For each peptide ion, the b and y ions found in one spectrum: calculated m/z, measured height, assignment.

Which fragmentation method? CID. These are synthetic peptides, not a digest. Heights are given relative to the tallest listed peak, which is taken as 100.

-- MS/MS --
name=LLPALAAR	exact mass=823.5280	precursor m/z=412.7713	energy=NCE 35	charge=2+
175.119 ... 1 "y_1"
227.175 ... 17 "b_2"
246.156 ... 1 "y_2"
299.687 ... 100 "y_6²⁺"
317.193 ... 1 "y_3"
324.228 ... 1 "b_3"
356.229 ... 1 "y_7²⁺"
395.265 ... 1 "b_4"
430.277 ... 1 "y_4"
501.314 ... 1 "y_5"
508.349 ... 1 "b_5"
579.386 ... 1 "b_6"
598.367 ... 44 "y_6"
650.424 ... 1 "b_7"

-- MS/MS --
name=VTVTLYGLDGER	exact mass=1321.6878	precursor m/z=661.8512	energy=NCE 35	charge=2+
201.123 ... 2 "b_2"
300.192 ... 1 "b_3"
304.162 ... 1 "y_2"
361.183 ... 10 "y_3"
401.239 ... 4 "b_4"
405.193 ... 1 "y_7²⁺"
461.735 ... 1 "y_8²⁺"
476.210 ... 19 "y_4"
512.259 ... 1 "y_9²⁺"
514.324 ... 15 "b_5"
561.793 ... 11 "y_10²⁺"
589.294 ... 12 "y_5"
612.317 ... 1 "y_11²⁺"
646.315 ... 70 "y_6"
677.387 ... 6 "b_6"
734.408 ... 3 "b_7"
809.379 ... 100 "y_7"
847.492 ... 5 "b_8"
922.463 ... 18 "y_8"
962.519 ... 6 "b_9"
1019.541 ... 1 "b_10"
1023.511 ... 24 "y_9"
1122.579 ... 10 "y_10"
1148.583 ... 2 "b_11"
1223.627 ... 1 "y_11"

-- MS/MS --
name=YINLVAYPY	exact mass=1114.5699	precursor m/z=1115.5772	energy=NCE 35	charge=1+
391.198 ... 1 "b_3"
442.197 ... 1 "y_3"
504.282 ... 2 "b_4"
513.234 ... 1 "y_4"
603.350 ... 6 "b_5"
612.303 ... 3 "y_5"
674.387 ... 13 "b_6"
725.387 ... 1 "y_6"
837.451 ... 100 "b_7"
839.430 ... 1 "y_7"
934.503 ... 2 "b_8"
952.514 ... 1 "y_8"